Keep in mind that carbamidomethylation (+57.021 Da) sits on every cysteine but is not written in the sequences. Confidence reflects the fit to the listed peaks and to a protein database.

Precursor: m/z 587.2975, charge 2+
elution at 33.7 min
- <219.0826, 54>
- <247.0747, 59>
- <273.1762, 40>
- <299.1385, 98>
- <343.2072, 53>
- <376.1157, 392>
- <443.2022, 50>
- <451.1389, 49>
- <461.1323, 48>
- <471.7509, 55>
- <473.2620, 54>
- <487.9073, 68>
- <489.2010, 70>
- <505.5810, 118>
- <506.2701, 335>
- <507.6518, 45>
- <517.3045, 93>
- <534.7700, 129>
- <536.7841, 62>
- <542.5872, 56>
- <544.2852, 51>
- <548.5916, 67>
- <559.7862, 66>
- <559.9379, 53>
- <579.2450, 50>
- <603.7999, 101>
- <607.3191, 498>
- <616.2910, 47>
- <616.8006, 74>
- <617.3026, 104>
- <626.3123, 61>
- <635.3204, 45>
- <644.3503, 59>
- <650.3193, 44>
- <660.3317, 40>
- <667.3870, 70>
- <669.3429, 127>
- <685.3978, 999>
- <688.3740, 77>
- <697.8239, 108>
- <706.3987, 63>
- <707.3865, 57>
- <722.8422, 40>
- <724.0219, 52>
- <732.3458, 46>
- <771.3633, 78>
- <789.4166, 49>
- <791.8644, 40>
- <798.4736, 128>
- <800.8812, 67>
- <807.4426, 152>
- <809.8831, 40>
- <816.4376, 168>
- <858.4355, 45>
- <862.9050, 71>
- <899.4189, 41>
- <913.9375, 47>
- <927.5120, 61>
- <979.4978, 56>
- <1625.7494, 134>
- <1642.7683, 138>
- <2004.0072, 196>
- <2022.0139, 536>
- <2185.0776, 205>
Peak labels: y4+ = 517.30 | y6+ +PA = 685.40 | y6++ = 343.21 | y7+ +I = 798.47 | y8+ +E = 927.51 | b2+ +DM = 247.07 | b3+ +E = 376.12 | b4+ +I = 489.20 | y6-H2O+ = 667.39 | a2+ = 219.08
Proposed sequence: DMEIPATLQR
ID confidence: 0.90
Other candidates: n/a
Modifications: none | Calculated mass: 1172.5860 Da | Bonds covered: 4 of 9 | Source protein: Tryptophan halogenase superfamily protein (CCNA_01831, A0A0H3C7I5) | Residues: 408-417 | Taxon: Caulobacter vibrioides | Measured neutral mass: 1172.580 Da
Likely interfering peptide: YYSTRPFVQHDFTVTYAPR, 4+, precursor 587.79. Ions: y4+ = 506.27 | y5+ = 607.32 | b13+ = 1642.77 | y17+ = 2022.01 | y18+ = 2185.08

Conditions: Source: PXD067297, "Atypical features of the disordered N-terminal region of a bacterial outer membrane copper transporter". The sample was obtained from Caulobacter vibrioides NA1000. The protease used was trypsin. The peptides were measured on timsTOF Pro.